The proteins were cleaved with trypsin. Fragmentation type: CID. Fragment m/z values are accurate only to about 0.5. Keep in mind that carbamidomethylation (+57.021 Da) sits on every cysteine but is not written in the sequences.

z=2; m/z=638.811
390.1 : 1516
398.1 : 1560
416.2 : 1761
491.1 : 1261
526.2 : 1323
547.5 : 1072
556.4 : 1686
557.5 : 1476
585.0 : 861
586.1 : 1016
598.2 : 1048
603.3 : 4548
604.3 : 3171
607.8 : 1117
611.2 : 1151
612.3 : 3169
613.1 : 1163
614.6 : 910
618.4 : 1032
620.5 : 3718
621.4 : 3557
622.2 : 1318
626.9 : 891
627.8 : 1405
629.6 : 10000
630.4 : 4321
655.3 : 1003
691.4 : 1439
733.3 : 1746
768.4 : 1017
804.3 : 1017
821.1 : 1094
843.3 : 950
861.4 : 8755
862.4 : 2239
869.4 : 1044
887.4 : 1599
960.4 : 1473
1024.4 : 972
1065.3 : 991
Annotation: 390.1 y3 | 491.1 y4 | 604.3 y5 | 733.3 y6 | 804.3 y7 | 861.4 y8 | 960.4 y9 | 416.2 b5 | 887.4 b10 | 1024.4 b11 | 556.4 b12++ | 843.3 y8-H2O | 398.1 b5-H2O | 526.2 b7-H2O | 655.3 b8-H2O | 768.4 b9-H2O | 869.4 b10-H2O | 629.6 parent-H2O++ | 862.4 y8 isotope
Match: SGTAVGAELTHSF
P(correct): 99%
Modified residues: none
Backbone bonds with an ion: 9 of 12
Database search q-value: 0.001
Cleavage: one end was not made by the enzyme
Residues whose order the peaks leave open: S1-A4